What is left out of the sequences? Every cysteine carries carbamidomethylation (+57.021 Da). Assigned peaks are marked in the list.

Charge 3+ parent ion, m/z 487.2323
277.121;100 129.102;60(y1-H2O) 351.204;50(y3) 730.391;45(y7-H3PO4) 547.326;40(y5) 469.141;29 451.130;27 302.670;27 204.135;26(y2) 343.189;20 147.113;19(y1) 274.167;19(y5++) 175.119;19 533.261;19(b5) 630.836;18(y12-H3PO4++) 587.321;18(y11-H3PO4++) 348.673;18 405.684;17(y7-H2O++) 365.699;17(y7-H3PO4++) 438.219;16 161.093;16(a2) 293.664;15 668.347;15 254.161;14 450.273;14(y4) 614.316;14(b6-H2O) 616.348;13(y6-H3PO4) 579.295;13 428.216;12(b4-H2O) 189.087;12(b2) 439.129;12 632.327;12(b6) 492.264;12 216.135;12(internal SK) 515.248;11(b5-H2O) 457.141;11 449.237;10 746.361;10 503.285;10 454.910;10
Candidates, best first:
1) TSKESVNS[Phospho]PVFGK 99%
Mass error: -0.3 ppm
Order not fixed by the main ion series: T1-S2, K3-S5, N7-S8

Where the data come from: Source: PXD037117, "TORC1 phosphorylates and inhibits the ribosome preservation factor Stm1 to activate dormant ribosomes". The study covers Saccharomyces cerevisiae and Homo sapiens. Conditions of this sample: extract: phosphopeptides (Fe(III)-IMAC enrichment). The mass spectrometer used for acquisition was Orbitrap Fusion Lumos.